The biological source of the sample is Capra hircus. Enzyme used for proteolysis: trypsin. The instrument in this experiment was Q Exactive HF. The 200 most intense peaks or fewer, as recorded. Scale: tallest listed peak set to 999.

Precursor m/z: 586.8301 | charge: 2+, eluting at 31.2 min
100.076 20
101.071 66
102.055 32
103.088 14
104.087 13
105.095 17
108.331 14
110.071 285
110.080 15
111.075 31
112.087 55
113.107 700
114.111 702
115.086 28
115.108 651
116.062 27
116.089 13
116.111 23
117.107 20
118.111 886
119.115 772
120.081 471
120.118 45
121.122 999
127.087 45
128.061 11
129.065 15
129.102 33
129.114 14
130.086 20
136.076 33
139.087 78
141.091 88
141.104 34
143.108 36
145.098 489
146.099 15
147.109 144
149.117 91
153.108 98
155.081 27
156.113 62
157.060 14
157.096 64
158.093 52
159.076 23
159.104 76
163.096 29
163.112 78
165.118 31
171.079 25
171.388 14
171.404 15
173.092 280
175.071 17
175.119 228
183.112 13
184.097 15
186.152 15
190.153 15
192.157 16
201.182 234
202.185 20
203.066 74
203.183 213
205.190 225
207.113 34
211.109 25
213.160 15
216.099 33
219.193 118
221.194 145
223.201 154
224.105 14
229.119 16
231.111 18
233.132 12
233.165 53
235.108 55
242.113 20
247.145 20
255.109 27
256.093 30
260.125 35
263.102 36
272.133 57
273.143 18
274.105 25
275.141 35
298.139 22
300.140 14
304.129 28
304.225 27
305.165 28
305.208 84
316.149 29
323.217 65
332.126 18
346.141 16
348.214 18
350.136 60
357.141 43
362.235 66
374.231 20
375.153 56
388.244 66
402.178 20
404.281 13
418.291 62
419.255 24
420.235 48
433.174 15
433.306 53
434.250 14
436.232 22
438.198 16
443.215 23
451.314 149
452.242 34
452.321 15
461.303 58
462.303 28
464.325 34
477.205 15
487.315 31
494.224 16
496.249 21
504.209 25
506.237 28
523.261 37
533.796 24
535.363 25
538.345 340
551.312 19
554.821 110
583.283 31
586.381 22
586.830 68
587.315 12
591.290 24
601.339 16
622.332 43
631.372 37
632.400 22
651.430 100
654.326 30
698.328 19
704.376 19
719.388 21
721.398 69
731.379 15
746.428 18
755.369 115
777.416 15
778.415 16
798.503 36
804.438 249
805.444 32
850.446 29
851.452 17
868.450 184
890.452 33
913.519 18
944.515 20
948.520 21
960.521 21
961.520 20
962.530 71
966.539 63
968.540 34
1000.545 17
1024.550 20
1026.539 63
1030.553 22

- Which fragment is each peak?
  451.31: y1
538.35: y2
651.43: y3
798.50: y4
913.52: y5
1000.55: y6
173.09: b2
260.13: b3
375.15: b4
433.31: y1-H2O
155.08: b2-H2O
242.11: b3-H2O
357.14: b4-H2O
504.21: b5-H2O
145.10: a2
586.83: precursor++
256.09: int(ASD-H2O)
274.11: int(ASD)
332.13: int(SDF-H2O)
350.14: int(SDF)
113.11: reporter ion
114.11: reporter ion
115.11: reporter ion
116.11: reporter ion
117.11: reporter ion
118.11: reporter ion
119.12: reporter ion
120.12: reporter ion
121.12: reporter ion
146.10: a2 isotope
452.32: y1 isotope

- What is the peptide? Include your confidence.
  #1 TASDFISK(itraq8) | probable, 90%